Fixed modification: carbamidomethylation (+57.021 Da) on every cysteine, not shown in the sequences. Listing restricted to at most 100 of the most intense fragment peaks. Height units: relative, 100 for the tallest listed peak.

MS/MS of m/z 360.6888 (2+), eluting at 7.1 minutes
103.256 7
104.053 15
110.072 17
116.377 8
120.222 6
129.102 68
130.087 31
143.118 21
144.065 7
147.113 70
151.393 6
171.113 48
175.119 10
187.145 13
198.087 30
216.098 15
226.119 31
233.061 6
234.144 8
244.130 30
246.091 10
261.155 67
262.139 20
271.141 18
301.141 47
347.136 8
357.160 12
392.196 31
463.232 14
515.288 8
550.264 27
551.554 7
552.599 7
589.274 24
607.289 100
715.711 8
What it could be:
1. LGSAMNK (high, 99%)
Molecular formula: C29H53N9O10S | Bond coverage: 6 of 6 | Protein: Leucine-rich repeat-containing protein DDB_G0290503 isoform X1 (LOC106569441, A0ABM3CUI0) | Neutral mass: 719.363 Da | Residues the ladder does not order: none
Matched peaks:
ion	m/z
imm(M)	104.053
y1-H2O	129.102
y1-NH3	130.087
a2	143.118
y1	147.113
b2	171.113
int. GSA-H2O	198.087
int. GSA	216.098
y2-NH3	244.130
int. MN	246.091
y2	261.155
int. GSAM	347.136
y3	392.196
y4	463.232
y5	550.264
y6-H2O	589.274
y6	607.289

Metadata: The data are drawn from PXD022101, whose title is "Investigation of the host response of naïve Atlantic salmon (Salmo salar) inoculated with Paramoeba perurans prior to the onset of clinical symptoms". Biological source: Salmo salar. Enzyme used for proteolysis: trypsin. Spectra were recorded on Q Exactive using HCD fragmentation.